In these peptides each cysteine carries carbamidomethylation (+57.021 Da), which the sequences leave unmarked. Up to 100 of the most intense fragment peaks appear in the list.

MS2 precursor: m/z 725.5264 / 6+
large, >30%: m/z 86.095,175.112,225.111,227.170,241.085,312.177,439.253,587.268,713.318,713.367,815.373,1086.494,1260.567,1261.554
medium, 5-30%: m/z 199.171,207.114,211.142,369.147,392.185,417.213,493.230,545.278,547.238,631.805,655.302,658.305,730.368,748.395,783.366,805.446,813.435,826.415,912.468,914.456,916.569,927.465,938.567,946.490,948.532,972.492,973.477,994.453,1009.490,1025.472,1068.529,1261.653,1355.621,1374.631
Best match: LLMSDGLNTLSSFMLATQLNPLVEEEQLSSNCVCQIHR (confidence 60%)
Measured neutral mass: 4347.115 Da
Marked peaks: 312.177 (y2 +HR); 1086.494 (y8); 587.268 (y9^2 +S); 1260.567 (y10 +S); 994.453 (y16^2); 1068.529 (y27^3); 1374.631 (y36^3); 730.368 (b7); 1355.621 (y11-18); 826.415 (b8-18); 927.465 (b9-18); 439.253 (internal PLVE); 86.095 (L/I immonium)

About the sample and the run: Sample origin: Homo sapiens. Shotgun proteome profiling of a human induced pluripotent stem cell line using a long monolithic silica C18 column without prefractionation. Replicate injections were measured to build a protein database; no experimental comparison is designed. Sample details: material: induced pluripotent stem cells; strain: 32R1-P32. Enzyme used for proteolysis: trypsin. Instrument | TripleTOF 5600.